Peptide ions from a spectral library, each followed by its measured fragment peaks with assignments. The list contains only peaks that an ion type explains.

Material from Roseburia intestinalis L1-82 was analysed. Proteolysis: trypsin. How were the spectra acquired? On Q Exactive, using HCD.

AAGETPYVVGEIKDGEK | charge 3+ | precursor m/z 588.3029
1. 129.1023,100 <y1-H2O>
2. 130.0862,14 <y1-NH3>
3. 136.0757,41 <imm(Y)>
4. 143.0815,79 <b2>
5. 147.1128,31 <y1>
6. 200.1031,28 <b3>
7. 258.1085,13 <internal AGE>
8. 270.1086,13 <internal GET-H2O>
9. 288.1191,27 <internal GET>
10. 301.1508,13 <internal KDG>
11. 333.1765,29 <y3>
12. 344.1606,10 <internal TPY-H2O>
13. 360.1915,53 <internal PYV>
14. 362.1708,15 <internal TPY>
15. 430.1942,10 <b5>
16. 448.2043,27 <y4>
17. 461.2408,15 <internal TPYV>
18. 576.2998,22 <y5>
19. 667.3534,59 <y12++>
20. 689.3820,19 <y6>
21. 717.8768,15 <y13++>
22. 718.3787,17 <y13++ isotope>
23. 818.4288,10 <y7>
24. 875.4462,96 <y8>
25. 974.5154,80 <y9>
26. 1073.5835,37 <y10>
27. 1236.6469,14 <y11>
28. 1237.6488,17 <y11 isotope>
29. 1333.7031,19 <y12>
30. 1334.7004,22 <y12 isotope>
Match probability: 99%

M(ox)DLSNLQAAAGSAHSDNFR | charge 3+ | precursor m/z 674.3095
1. 175.1188,20 <y1>
2. 199.0712,30 <b2-CH4SO>
3. 200.1028,11 <internal QA>
4. 201.1234,12 <internal LS>
5. 202.0820,41 <internal SN>
6. 242.1496,18 <internal LQ>
7. 245.0590,13 <b2-H2O>
8. 263.0693,100 <b2>
9. 297.1551,12 <internal LSN-H2O>
10. 312.1548,37 <b3-CH4SO>
11. 313.1866,12 <internal LQA>
12. 315.1661,29 <internal LSN>
13. 358.1428,12 <b3-H2O>
14. 376.1534,85 <b3>
15. 388.1777,27 <y6++>
16. 436.2300,44 <y3>
17. 495.7238,16 <y9++>
18. 531.2418,21 <y10++>
19. 551.2557,13 <y4>
20. 566.7597,25 <y11++>
21. 577.2283,9 <b5>
22. 602.2788,24 <y12++>
23. 602.7808,25 <y12++ isotope>
24. 638.2885,54 <y5>
25. 657.3021,23 <y13-H2O++>
26. 657.7969,34 <y13-NH3++>
27. 666.3087,16 <y13++>
28. 722.8524,10 <y14++>
29. 723.3525,12 <y14++ isotope>
30. 775.3474,46 <y6>
31. 823.3879,14 <y16++>
32. 823.8886,17 <y16++ isotope>
33. 846.3838,24 <y7>
34. 933.4173,21 <y8>
35. 990.4386,82 <y9>
36. 1061.4761,69 <y10>
37. 1132.5132,54 <y11>
38. 1203.5488,62 <y12>
39. 1331.6082,18 <y13>
Match probability: 99%

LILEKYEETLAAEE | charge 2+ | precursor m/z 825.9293
1. 130.0499,15 <y1-H2O>
2. 136.0757,61 <imm(Y)>
3. 148.0604,31 <y1>
4. 199.1804,92 <a2>
5. 227.1752,69 <b2>
6. 259.0923,100 <y2-H2O>
7. 272.1240,14 <internal AAE>
8. 277.1030,21 <y2>
9. 330.1288,8 <y3-H2O>
10. 340.2598,12 <b3>
11. 348.1396,12 <y3>
12. 469.3022,10 <b4>
13. 551.2952,17 <b9-H2O++>
14. 560.3026,9 <b9++>
15. 560.8020,9 <b9++ isotope>
16. 760.4601,8 <b6>
17. 889.5042,9 <b7>
18. 1018.5505,10 <b8>
19. 1101.5825,22 <b9-H2O>
20. 1119.5931,32 <b9>
Match probability: 99%